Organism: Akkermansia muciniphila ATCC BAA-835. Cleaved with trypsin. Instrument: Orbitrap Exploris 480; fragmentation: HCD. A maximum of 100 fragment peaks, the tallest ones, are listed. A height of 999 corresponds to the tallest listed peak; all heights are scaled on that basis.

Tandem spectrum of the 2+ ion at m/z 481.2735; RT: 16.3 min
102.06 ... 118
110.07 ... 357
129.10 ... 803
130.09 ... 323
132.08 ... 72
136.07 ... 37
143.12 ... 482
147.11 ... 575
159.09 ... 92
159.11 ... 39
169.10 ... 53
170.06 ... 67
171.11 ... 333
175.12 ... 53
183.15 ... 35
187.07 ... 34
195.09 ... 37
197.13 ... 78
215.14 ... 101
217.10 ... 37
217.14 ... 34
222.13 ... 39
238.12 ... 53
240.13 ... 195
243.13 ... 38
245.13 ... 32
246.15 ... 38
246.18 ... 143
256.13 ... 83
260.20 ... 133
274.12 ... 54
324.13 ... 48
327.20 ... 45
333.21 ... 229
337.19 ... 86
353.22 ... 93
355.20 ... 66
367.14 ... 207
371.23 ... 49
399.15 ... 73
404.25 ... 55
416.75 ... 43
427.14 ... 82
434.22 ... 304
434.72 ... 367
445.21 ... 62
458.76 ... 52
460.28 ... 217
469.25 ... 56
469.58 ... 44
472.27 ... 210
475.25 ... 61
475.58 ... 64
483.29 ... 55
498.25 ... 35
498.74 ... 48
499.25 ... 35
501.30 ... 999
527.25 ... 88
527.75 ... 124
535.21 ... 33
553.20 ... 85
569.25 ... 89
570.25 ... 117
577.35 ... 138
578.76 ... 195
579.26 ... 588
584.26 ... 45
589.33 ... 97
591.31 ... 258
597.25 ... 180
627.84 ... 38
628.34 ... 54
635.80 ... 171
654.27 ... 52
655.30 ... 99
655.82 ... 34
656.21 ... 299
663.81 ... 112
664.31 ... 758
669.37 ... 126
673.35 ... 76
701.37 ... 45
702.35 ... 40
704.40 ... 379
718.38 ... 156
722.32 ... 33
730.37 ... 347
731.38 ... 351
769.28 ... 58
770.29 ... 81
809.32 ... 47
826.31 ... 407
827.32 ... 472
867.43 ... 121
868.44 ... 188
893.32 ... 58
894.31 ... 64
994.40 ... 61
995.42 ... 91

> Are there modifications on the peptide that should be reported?
No, none.

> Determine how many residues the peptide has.
8 residues in total.

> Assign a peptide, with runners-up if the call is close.
EKLMAELK
Estimated confidence: near certain, 99%

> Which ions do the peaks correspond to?
102.06 is a1, 129.10 is y1-H2O, 130.09 is y1-NH3, 147.11 is y1, 222.13 is y4-NH3++, 240.13 is b2-H2O, 260.20 is y2, 353.22 is b3-H2O, 371.23 is b3, 416.75 is y7++, 460.28 is y4, 472.27 is p-H2O++, 591.31 is y5, 702.35 is b6, 704.40 is y6
Probably mixed in: LGICGEHGGDPASVK (3+), giving 171.11 is b2, 246.18 is y2, 333.21 is y3, 404.25 is y4, 501.30 is y5, 673.35 is y7, 730.37 is y8, 867.43 is y9